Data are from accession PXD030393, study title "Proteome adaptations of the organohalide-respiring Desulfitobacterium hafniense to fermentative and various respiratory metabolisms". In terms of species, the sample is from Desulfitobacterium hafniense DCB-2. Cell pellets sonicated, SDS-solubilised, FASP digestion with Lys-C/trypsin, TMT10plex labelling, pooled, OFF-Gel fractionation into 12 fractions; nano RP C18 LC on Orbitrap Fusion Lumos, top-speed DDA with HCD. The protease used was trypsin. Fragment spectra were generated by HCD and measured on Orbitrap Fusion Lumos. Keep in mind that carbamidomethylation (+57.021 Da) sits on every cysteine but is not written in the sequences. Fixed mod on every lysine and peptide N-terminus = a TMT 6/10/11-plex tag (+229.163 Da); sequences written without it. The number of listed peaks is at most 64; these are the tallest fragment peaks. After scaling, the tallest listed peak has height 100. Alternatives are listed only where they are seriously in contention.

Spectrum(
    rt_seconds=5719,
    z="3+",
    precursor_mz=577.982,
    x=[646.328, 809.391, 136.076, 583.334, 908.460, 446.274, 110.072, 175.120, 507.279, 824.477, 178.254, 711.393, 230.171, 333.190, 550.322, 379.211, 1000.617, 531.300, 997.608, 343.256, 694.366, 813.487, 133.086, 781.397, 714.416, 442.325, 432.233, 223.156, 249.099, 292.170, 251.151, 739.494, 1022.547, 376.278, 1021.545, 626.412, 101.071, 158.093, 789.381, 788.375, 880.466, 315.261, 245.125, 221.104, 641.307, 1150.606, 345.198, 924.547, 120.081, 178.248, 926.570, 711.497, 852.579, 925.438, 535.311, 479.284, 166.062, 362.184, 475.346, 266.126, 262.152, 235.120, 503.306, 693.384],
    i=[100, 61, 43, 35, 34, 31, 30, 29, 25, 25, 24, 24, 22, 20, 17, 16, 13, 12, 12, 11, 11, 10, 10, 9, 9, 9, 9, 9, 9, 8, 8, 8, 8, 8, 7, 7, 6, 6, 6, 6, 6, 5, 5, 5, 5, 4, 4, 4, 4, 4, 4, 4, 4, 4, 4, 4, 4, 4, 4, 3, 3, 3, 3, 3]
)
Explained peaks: 175.120 y1 +R, 262.152 y2 +S, 333.190 y3 +A, 446.274 y4 +I, 583.334 y5 +H, 292.170 y5++, 711.393 y6 +Q, 824.477 y7 +L, 345.198 b1 +D, 432.233 b2 +S, 531.300 b3 +V, 646.328 b4 +D, 809.391 b5 +Y, 908.460 b6 +V, 1021.545 b7 +L, 158.093 y1-NH3, 245.125 y2-NH3, 693.384 y6-H2O, 503.306 a3, 781.397 a5, 880.466 a6, 223.156 internal HI-CO, 251.151 internal HI, 266.126 internal QH, 379.211 internal LQH, 101.071 Imm-Q, 110.072 Imm-H, 136.076 Imm-Y, 230.171 cleaved tag, 1022.547 b7 iso1
Best hit: DSVDYVLQHIASR - very strong, 99%
Modified residues: only the fixed ones | Molecular formula: C73[13C]4H123N20[15N]O24 | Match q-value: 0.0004 | Source protein: Xylose isomerase domain protein TIM barrel (Dhaf_4027, B8FT21) | Position in protein: 150-162 | Taxon: Desulfitobacterium hafniense | Neutral mass: 1730.924 Da | Order not shown by the fragments: none